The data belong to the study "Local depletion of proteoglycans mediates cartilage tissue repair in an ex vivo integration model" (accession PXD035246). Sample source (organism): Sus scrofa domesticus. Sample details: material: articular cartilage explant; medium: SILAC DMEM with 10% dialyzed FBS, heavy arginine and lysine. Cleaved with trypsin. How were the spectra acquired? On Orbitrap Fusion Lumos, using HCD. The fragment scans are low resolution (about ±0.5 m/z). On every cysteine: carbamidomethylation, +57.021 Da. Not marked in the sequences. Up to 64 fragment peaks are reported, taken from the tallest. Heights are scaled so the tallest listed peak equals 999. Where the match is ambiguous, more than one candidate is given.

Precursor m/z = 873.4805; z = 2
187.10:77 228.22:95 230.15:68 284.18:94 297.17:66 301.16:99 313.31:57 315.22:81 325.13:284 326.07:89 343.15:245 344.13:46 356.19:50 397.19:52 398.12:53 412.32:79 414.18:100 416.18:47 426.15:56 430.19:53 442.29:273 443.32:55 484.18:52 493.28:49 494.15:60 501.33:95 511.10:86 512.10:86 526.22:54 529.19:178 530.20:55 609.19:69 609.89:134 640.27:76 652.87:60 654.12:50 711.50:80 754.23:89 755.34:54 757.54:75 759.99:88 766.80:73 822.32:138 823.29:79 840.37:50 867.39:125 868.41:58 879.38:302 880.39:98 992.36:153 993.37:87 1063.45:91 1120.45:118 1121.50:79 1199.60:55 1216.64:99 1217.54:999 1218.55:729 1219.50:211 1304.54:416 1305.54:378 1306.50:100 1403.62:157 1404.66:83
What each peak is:
m/z 284.18: y2 +EK(+8)
m/z 397.19: y3 +L
m/z 526.22: y4 +E
m/z 822.32: y7 +PAQ
m/z 879.38: y8 +G
m/z 992.36: y9 +L
m/z 1063.45: y10 +A
m/z 1120.45: y11 +G
m/z 1217.54: y12 +P
m/z 1304.54: y13 +S
m/z 652.87: y13^2+
m/z 1403.62: y14 +V
m/z 343.15: b3 +LTQ
m/z 442.29: b4 +V
m/z 529.19: b5 +S
m/z 754.23: b8 +PGA
m/z 867.39: b9 +L
m/z 1199.60: y12-18
m/z 325.13: b3-18
m/z 511.10: b5-18
m/z 512.10: b5-17
m/z 609.19: b6-17
m/z 187.10: a2
m/z 315.22: a3
m/z 414.18: a4
m/z 443.32: b4 iso1
m/z 530.20: b5 iso1
m/z 755.34: b8 iso1
m/z 823.29: y7 iso1
m/z 868.41: b9 iso1
m/z 880.39: y8 iso1
m/z 993.37: y9 iso1
m/z 1121.50: y11 iso1
m/z 1218.55: y12 iso1
m/z 1305.54: y13 iso1
m/z 1404.66: y14 iso1
First choice: LTQVSPGALGPAQELEK(+8)
Certainty: firm
Chemical formula: C70[13C]6H128N18[15N]2O26
Error: +0.8 ppm
Observed mass: 1744.946 Da
Residues the ladder does not order: L1-Q3, P11-Q13, E16-K17